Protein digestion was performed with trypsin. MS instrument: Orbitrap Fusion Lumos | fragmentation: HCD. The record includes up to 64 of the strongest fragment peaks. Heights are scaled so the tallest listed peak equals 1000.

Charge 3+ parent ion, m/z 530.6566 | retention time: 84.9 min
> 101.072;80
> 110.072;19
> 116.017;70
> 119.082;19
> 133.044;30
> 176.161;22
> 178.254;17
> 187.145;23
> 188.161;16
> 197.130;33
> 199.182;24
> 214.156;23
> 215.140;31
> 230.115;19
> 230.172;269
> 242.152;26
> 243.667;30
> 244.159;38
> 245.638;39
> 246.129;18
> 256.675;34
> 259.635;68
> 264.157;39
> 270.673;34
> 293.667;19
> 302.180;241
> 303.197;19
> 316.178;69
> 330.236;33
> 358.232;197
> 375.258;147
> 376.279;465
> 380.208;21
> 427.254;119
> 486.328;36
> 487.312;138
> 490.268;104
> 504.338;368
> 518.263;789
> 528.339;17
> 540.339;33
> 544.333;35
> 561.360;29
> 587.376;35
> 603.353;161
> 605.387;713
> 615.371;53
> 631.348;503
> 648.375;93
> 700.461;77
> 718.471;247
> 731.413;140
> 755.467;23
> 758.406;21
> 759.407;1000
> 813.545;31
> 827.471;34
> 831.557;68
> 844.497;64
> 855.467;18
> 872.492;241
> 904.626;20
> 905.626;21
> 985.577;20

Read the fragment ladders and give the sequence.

In neutral form, the 3+ precursor at m/z 530.6566 has a mass of 1588.948 Da.

Reading from the C-terminal end, the y series starts at water plus a proton (19.018):
y1 376.279: +357.261 = K(+229.16)
y2 504.338: +128.059 = Q
y3 605.387: +101.049 = T
y4 718.471: +113.084 = L/I
y5 831.557: +113.086 = L/I
MH+ exceeds the last y ion by 758.40, corresponding to a stretch of undetermined residues

Reading from the N-terminal end, the b series starts at a proton (1.007):
b1 358.232: +357.225 = Q with the terminal +229.16
b2 518.263: +160.031 = C(+57.02)
b3 631.348: +113.085 = L/I
b4 759.407: +128.059 = Q
b5 872.492: +113.085 = L/I
b6 985.577: +113.085 = L/I
From the last b ion up to MH+ less water: 586.37 = a stretch of undetermined residues

Assigned peptide [+229.1629]-QC[+57.0215]IQILTQK[+229.1629], theoretical mass 1588.938 Da. Note that the steps do not separate L from I.

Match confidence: 99%
Assigned peaks: y1 (376.279), y2 (504.338), y3 (605.387), y3(2+) (303.197), y4 (718.471), y5 (831.557), b1 (358.232), b2 (518.263), b3 (631.348), b4 (759.407), b5 (872.492), b6 (985.577), y2-H2O (486.328), y2-NH3 (487.312), y2-NH3(2+) (244.159), y3-H2O (587.376), y4-H2O (700.461), y5-H2O (813.545), y7-NH3(2+) (528.339), b5-NH3 (855.467), a1 (330.236), a2 (490.268), a3 (603.353), a4 (731.413), a5 (844.497), internal LT-CO (187.145), internal LT-H2O (197.130), internal IQ-CO (214.156), internal LT (215.140), internal TQ (230.115), internal IQ (242.152), imm. Q (101.072), imm. C(cam) (133.044), cleaved tag (230.172)